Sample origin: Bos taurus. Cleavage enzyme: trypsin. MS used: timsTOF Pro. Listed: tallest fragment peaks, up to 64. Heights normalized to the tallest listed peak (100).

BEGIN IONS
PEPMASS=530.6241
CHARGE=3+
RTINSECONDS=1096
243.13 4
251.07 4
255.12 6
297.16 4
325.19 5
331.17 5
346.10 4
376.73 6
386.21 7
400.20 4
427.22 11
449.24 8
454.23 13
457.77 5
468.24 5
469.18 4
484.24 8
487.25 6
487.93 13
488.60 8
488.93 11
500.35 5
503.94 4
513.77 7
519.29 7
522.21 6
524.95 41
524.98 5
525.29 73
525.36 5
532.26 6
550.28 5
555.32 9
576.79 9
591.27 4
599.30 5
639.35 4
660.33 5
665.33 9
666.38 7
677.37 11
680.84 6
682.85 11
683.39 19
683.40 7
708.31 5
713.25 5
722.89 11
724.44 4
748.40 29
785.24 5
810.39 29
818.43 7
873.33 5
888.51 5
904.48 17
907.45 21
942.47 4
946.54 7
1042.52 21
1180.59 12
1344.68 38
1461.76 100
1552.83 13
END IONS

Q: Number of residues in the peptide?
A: 14 residues long.

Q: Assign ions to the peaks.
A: y7 at 810.39, y8 at 907.45, y8^2+ at 454.23, y12^2+ at 682.85, y13 at 1461.76, b5 at 555.32, b6 at 683.40, b11^2+ at 599.30, b12 at 1344.68, b6-17 at 666.38, b11-17 at 1180.59, precursor-17^3+ at 524.95, int. PTLD at 427.22

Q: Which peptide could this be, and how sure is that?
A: KPTLDKPSSENFVK, 0.99

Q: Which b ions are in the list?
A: b5, b6, b11 and b12.

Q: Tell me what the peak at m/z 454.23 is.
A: The peak at m/z 454.23 is y8^2+: the last 8 residues (PSSENFVK), charge 2+.

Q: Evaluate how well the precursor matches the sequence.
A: The expected m/z is 530.6226, making the error +2.8 ppm.